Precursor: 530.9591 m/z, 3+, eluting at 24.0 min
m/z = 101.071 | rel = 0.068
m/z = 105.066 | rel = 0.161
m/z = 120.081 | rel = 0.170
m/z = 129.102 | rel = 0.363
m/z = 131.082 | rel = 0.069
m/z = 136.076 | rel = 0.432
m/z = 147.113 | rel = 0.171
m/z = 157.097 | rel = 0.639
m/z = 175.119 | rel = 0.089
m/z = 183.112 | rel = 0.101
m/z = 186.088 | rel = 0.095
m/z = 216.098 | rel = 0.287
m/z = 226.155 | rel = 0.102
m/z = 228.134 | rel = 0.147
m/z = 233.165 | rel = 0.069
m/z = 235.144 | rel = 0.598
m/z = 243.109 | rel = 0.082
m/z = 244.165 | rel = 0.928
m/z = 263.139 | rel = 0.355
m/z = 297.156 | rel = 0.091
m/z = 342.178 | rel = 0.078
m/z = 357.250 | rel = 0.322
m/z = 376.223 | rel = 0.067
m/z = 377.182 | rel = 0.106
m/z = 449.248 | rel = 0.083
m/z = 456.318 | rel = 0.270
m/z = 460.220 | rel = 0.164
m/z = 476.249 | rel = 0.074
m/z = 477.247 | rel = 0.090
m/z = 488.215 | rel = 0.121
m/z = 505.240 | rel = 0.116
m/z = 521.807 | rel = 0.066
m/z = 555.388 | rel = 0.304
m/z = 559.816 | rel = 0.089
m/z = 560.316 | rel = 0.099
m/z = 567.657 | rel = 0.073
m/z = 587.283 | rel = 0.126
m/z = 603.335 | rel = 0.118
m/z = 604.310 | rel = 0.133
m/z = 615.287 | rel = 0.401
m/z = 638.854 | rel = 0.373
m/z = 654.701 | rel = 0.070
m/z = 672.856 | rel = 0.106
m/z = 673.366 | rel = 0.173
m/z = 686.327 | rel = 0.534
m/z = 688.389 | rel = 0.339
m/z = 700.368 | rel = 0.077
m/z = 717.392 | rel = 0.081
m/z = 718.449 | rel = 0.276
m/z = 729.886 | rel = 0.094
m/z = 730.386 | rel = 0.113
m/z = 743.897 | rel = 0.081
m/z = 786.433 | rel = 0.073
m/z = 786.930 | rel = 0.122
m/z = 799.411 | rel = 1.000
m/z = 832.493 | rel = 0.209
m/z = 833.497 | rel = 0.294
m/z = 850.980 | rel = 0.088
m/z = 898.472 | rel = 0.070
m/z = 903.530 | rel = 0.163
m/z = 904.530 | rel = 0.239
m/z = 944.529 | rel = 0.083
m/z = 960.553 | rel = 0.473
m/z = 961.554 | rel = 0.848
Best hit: SQVAGFRLNTLQEK (highly likely, 90%)
Mods: none; Formula: C69H115N21O22; Calculated mass: 1589.8526 Da; Error: +1.8 ppm; Intensity explained: 15%; Bond coverage: 4 of 13; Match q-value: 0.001; Source protein: Uncharacterized protein (Amuc_1988, B2UNT3); Position in protein: 121-134; Observed mass: 1589.855 Da; Order taken from the database: S1-Q2, G5-E13
Annotated peaks: 147.113 y1, 603.335 y10^2+, 638.854 y11^2+, 688.389 y12^2+, 216.098 b2, 129.102 y1-H2O, 743.897 y13-NH3^2+, 297.156 b3-H2O, 101.071 Imm-Q, 120.081 Imm-F
Probably co-isolated: VGANYVVLPK (2+, m/z 530.31): 157.097 b2, 228.134 b3, 244.165 y2, 342.178 b4, 357.250 y3, 456.318 y4, 505.240 b5, 555.388 y5, 604.310 b6, 718.449 y6, 832.493 y7, 903.530 y8, 960.553 y9

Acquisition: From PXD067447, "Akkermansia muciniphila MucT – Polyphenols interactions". In terms of species, the sample is from Akkermansia muciniphila ATCC BAA-835. Sample conditions: strain: MucT (ATCC BAA-835); material: cells; medium: basal medium; treatment: vehicle control; time: 21 h. Enzyme: trypsin. Fragment spectra were generated by HCD and measured on Orbitrap Exploris 480.